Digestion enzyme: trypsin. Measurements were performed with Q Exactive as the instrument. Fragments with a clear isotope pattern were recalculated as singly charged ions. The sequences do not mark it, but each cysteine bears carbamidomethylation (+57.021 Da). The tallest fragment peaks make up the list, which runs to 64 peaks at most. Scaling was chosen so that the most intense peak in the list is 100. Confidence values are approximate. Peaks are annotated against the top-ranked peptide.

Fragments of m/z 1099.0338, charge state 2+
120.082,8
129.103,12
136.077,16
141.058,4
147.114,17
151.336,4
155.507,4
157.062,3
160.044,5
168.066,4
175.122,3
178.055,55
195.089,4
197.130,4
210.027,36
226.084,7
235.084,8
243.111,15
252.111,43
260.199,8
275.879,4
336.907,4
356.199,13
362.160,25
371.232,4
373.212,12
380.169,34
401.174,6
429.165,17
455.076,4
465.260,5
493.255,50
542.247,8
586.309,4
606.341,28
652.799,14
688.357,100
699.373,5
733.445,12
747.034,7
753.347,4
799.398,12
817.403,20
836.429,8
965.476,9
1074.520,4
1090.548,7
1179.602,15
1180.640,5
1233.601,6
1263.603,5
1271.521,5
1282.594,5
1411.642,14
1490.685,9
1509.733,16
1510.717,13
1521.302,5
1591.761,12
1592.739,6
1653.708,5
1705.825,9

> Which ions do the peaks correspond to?
y1 at 147.114, y2 at 260.199, y6 at 688.357, y7 at 817.403, y14 at 1490.685, y15 at 1591.761, b2 at 252.111, b3 at 380.169, b4 at 493.255, b5 at 606.341, b7 at 836.429, b8 at 965.476, b14 at 1509.733, y1-H2O at 129.103, y3-H2O at 371.232, y7-H2O at 799.398, b2-NH3 at 235.084, b3-H2O at 362.160, b12-H2O at 1263.603, a4 at 465.260, internal-NQ at 243.111, internal-EPSD at 429.165, internal-PSDEI at 542.247

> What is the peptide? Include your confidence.
HNQIITEETGSAVEPSDEIK
Match confidence: high

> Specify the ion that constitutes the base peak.
The peak at m/z 688.357 comes from y6, that is, the last 6 residues (PSDEIK), charge 1+.

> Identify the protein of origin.
DENN domain-containing protein 4C (DENND4C, Q5VZ89), residues 1591 to 1610.